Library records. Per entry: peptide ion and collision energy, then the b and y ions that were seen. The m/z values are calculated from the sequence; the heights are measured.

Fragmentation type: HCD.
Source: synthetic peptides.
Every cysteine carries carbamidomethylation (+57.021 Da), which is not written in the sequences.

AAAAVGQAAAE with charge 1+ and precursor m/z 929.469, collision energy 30
143.081=50 (b2)
214.119=360 (b3)
219.098=60 (y2)
285.156=1000 (b4)
290.135=70 (y3)
361.172=120 (y4)
384.224=470 (b5)
441.246=160 (b6)
489.230=70 (y5)
546.252=100 (y6)
569.304=460 (b7)
640.341=570 (b8)
645.320=70 (y7)
711.378=280 (b9)
782.416=70 (b10)

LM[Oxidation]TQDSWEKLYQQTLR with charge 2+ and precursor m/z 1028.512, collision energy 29
175.119=290 (y1)
261.127=240 (b2)
288.203=90 (y2)
362.174=110 (b3)
389.251=200 (y3)
490.233=90 (b4)
517.309=350 (y4)
605.260=250 (b5)
645.368=490 (y5)
726.386=110 (y11^2)
783.899=110 (y12^2)
808.431=990 (y6)
847.928=170 (y13^2)
898.452=840 (y14^2)
921.515=1000 (y7)
971.970=170 (y15^2)
1049.610=750 (y8)
1178.653=590 (y9)
1248.593=230 (b10)
1364.732=300 (y10)
1411.656=100 (b11)
1451.764=600 (y11)
1566.791=390 (y12)
1694.850=160 (y13)
1795.897=190 (y14)

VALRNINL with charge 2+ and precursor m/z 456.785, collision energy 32
132.102=360 (y1)
171.113=510 (b2)
246.145=200 (y2)
277.674=30 (b5^2)
284.197=30 (b3)
334.216=40 (b6^2)
391.238=20 (b7^2)
440.298=190 (b4)
554.341=760 (b5)
629.373=300 (y5)
667.425=710 (b6)
742.457=1000 (y6)
781.468=740 (b7)
813.494=840 (y7)

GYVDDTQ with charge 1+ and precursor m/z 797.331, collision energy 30
147.076=840 (y1)
221.092=630 (b2)
248.124=1000 (y2)
320.160=430 (b3)
363.151=230 (y3)
435.187=290 (b4)
478.178=340 (y4)
550.214=300 (b5)
577.246=400 (y5)
651.262=650 (b6)

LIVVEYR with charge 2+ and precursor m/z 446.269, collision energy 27
175.119=30 (y1)
227.175=250 (b2)
326.244=30 (b3)
338.182=120 (y2)
467.225=110 (y3)
566.293=260 (y4)
665.362=1000 (y5)
778.446=80 (y6)

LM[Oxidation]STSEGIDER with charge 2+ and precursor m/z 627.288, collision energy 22
175.119=40 (y1)
261.127=820 (b2)
304.162=250 (y2)
348.159=130 (b3)
419.188=170 (y3)
449.206=70 (b4)
532.273=30 (y4)
536.238=20 (b5)
570.745=270 (y10^2)
589.294=230 (y5)
665.281=60 (b6)
718.337=110 (y6)
722.303=10 (b7)
805.369=220 (y7)
835.387=40 (b8)
906.416=160 (y8)
950.414=80 (b9)
993.448=1000 (y9)
1140.484=20 (y10)

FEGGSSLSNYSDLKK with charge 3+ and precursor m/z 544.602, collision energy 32
147.113=160 (y1)
275.208=170 (y2)
277.118=420 (b2)
334.140=40 (b3)
377.211=20 (y6^2)
388.292=170 (y3)
391.161=10 (b4)
434.232=10 (y7^2)
477.748=70 (y8^2)
503.319=80 (y4)
534.290=70 (y9^2)
565.225=60 (b6)
577.806=100 (y10^2)
590.351=390 (y5)
621.322=80 (y11^2)
649.833=70 (y12^2)
678.344=630 (y13^2)
742.865=150 (y14^2)
753.414=330 (y6)
867.457=380 (y7)
879.384=20 (b9)
954.489=1000 (y8)
1067.573=190 (y9)
1154.605=90 (y10)